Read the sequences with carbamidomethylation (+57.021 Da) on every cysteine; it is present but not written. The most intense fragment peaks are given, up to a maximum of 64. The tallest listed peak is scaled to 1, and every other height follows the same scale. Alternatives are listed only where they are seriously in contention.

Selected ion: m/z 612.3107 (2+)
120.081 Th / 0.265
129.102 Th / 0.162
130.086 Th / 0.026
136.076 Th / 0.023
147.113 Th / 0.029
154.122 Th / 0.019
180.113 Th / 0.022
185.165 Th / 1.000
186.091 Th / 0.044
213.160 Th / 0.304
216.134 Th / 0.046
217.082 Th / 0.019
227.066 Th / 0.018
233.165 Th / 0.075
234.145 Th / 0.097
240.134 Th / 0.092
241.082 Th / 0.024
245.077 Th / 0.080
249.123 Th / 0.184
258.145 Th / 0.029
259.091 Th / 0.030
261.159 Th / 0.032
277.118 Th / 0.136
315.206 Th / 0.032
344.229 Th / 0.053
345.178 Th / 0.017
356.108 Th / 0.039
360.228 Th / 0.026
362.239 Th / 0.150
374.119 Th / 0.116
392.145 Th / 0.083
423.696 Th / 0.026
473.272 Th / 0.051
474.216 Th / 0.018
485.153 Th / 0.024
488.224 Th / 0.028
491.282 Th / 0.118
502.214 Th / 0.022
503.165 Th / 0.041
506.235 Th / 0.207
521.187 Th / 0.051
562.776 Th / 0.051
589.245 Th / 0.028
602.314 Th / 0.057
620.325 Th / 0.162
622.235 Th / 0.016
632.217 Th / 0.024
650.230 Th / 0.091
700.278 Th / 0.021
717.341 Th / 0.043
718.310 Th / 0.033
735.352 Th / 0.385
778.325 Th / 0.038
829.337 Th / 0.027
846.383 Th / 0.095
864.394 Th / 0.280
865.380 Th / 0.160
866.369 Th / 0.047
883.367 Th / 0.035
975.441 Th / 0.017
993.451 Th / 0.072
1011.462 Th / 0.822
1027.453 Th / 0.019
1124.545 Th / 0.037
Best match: VIFEDEEKSK, 99%
Formula: C54H86N12O20 | Explained intensity: 88% | Bonds covered: 9 of 9 | Protein: ADP-ribosylation factor-binding protein GGA1 (GGA1, Q9UJY5) | Protein's organism: Homo sapiens
Marked peaks:
| m/z | ion |
|---|---|
| 147.113 | y1 |
| 234.145 | y2 |
| 362.239 | y3 |
| 491.282 | y4 |
| 620.325 | y5 |
| 735.352 | y6 |
| 864.394 | y7 |
| 1011.462 | y8 |
| 506.235 | y8^2 |
| 1124.545 | y9 |
| 562.776 | y9^2 |
| 213.160 | b2 |
| 360.228 | b3 |
| 129.102 | y1-H2O |
| 130.086 | y1-NH3 |
| 216.134 | y2-H2O |
| 344.229 | y3-H2O |
| 473.272 | y4-H2O |
| 602.314 | y5-H2O |
| 717.341 | y6-H2O |
| 846.383 | y7-H2O |
| 423.696 | y7-H2O^2 |
| 993.451 | y8-H2O |
| 185.165 | a2 |
| 217.082 | int. ED-CO |
| 227.066 | int. ED-H2O |
| 233.165 | int. IF-CO |
| 240.134 | int. EK-H2O |
| 241.082 | int. EE-H2O |
| 245.077 | int. ED |
| 249.123 | int. FE-CO |
| 258.145 | int. EK |
| 259.091 | int. EE |
| 261.159 | int. IF |
| 277.118 | int. FE |
| 345.178 | int. EKS |
| 356.108 | int. EDE-H2O |
| 374.119 | int. EDE |
| 392.145 | int. FED |
| 474.216 | int. EEKS |
| 502.214 | int. DEEK |
| 503.165 | int. EDEE |
| 521.187 | int. FEDE |
| 120.081 | Imm-F |

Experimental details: The analysed material came from Homo sapiens. The method of fragmentation was HCD.